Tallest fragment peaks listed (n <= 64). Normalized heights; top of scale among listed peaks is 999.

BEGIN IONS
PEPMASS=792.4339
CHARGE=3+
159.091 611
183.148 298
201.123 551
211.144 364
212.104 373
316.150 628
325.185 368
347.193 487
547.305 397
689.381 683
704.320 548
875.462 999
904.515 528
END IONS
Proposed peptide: SDLLSPLLSLGQYLWAASLAEK [0.60]
Observed mass: 2374.280 Da
Peak annotations:
159.091 → W immonium
183.148 → int PL-CO
201.123 → int LS
211.144 → int PL
316.150 → b3+
347.193 → y3+
547.305 → y5+
689.381 → y7+
875.462 → y8+

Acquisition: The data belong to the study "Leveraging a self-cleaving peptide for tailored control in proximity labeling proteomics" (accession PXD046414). The sample analysed here came from Homo sapiens. The sample: material: cells; extract: streptavidin pull-down of biotinylated proteins. The digest was prepared with trypsin. Instrument: Q Exactive HF. Charge deconvolution was applied to those fragments whose charge was readable.